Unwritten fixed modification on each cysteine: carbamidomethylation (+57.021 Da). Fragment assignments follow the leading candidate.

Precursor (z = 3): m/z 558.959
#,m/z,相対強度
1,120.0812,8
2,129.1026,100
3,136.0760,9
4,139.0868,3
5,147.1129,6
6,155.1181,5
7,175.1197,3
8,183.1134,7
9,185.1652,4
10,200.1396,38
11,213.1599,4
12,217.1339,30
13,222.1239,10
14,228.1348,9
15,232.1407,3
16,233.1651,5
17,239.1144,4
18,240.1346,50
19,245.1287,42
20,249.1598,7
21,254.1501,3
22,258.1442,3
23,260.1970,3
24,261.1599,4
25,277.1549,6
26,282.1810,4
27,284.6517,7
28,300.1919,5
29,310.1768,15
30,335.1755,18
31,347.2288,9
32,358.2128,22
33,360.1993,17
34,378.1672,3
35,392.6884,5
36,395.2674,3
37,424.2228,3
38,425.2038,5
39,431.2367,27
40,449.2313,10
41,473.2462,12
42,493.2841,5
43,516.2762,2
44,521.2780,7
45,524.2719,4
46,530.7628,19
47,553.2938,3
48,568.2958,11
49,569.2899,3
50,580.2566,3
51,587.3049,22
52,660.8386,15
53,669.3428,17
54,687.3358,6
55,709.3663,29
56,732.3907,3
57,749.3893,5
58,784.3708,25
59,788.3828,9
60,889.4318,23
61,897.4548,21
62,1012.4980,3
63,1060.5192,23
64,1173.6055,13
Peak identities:
175.1197 → y1
232.1407 → y2
360.1993 → y4
431.2367 → y5
568.2958 → y6
284.6517 → y6²⁺
669.3428 → y7
335.1755 → y7²⁺
784.3708 → y8
392.6884 → y8²⁺
897.4548 → y9
449.2313 → y9²⁺
1060.5192 → y10
530.7628 → y10²⁺
1173.6055 → y11
587.3049 → y11²⁺
660.8386 → y12²⁺
709.3663 → y13²⁺
473.2462 → y13³⁺
258.1442 → b2
240.1346 → b2-H2O
217.1339 → int(PF-CO)
233.1651 → int(FL-CO)
239.1144 → int(TH)
245.1287 → int(PF)
249.1598 → int(LY-CO)
261.1599 → int(FL)
277.1549 → int(LY)
358.2128 → int(PFL)
424.2228 → int(FLY)
521.2780 → int(PFLY)
749.3893 → int(PFLYLD)
120.0812 → F immonium
136.0760 → Y immonium
569.2899 → y6 M+1
Ranking:
  EKPFLYLDTHAGAGR: 0.99
Mods: none
Matched intensity: 63%
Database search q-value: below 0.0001
From protein: Ribosomal RNA large subunit methyltransferase J (rlmJ, A0A6L9JST6)
Neutral mass: 1673.855 Da
Probably co-isolated: NLTTYVDYK (2+, m/z 558.78): y1 147.1129, b2 228.1348, y2 310.1768, y3 425.2038, y4 524.2719, y5 687.3358, y6 788.3828, y7 889.4318

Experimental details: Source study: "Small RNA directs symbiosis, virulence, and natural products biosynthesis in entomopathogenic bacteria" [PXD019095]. The sample was sourced from Photorhabdus laumondii. The study examines how the Hfq-dependent small RNA ArcZ controls specialized metabolite production in entomopathogenic bacteria by base-pairing with the mRNA of the repressor HexA. Label-free proteomics of bacterial cell pellets was used alongside transcriptomics to describe the regulon. Digestion enzyme: trypsin. The instrument in this experiment was Q Exactive.